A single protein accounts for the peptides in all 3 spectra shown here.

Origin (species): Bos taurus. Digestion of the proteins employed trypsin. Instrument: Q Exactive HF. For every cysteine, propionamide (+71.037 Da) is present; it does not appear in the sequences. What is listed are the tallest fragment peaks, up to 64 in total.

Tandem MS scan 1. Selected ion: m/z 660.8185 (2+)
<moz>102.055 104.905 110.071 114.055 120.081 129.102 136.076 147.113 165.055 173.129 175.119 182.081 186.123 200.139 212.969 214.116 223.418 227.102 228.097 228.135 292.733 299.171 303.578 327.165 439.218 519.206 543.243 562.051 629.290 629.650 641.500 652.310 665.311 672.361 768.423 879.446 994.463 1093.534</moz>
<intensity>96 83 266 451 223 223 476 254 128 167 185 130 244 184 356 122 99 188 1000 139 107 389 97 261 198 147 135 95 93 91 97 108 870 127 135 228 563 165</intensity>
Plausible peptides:
1. [Acetyl]-ANVDTLPEYEK [high]
Peak labels: imm E (102.055), b_1 (114.055), y_1-18 (129.102), imm Y (136.076), y_1 (147.113), internal NV-28 (186.123), internal NV (214.116), internal PE (227.102), b_2 (228.097), a_3 (299.171), b_3 (327.165), y_3 (439.218), internal PEYE (519.206), b_5 (543.243), precursor-17(2+) (652.310), y_5 (665.311), y_7 (879.446), y_8 (994.463), y_9 (1093.534)

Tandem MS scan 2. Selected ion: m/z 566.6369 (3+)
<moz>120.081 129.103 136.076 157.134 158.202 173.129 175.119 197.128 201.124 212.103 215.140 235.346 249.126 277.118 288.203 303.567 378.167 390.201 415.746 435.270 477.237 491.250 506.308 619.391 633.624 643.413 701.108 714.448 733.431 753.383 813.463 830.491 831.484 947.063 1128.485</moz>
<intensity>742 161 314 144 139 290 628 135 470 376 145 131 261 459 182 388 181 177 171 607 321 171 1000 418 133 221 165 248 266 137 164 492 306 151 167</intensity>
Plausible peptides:
1. VTFEIYDPNLAFLR [high]
Peak labels: imm F (120.081), imm Y (136.076), a_2 (173.129), y_1 (175.119), b_2 (201.124), internal PN (212.103), internal FE (277.118), y_2 (288.203), internal TFE (378.167), internal FEI (390.201), y_7(2+) (415.746), y_3 (435.270), b_4 (477.237), internal TFEI (491.250), y_4 (506.308), y_5 (619.391), y_6 (733.431), b_6 (753.383), y_7-17 (813.463), y_7 (830.491)

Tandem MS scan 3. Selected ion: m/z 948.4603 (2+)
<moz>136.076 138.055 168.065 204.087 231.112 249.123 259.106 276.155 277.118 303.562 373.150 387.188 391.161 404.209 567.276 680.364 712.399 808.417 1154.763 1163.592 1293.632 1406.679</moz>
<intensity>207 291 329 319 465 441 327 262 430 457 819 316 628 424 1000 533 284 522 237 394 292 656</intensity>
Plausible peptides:
1. EFNVNENQLQLYQEK [high]
Peak labels: imm Y (136.076), a_2 (249.123), b_2-18 (259.106), y_2 (276.155), b_2 (277.118), b_3-18 (373.150), y_3-17 (387.188), b_3 (391.161), y_3 (404.209), y_4 (567.276), y_5 (680.364), y_6 (808.417), y_9 (1163.592), y_11 (1406.679)

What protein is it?
1-phosphatidylinositol 4,5-bisphosphate phosphodiesterase gamma (PLCG2, A0AAA9S613).

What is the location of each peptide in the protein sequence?
ANVDTLPEYEK (60-70), VTFEIYDPNLAFLR (1175-1188), EFNVNENQLQLYQEK (1289-1303).

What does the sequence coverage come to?
Coverage 3% (40/1320 residues).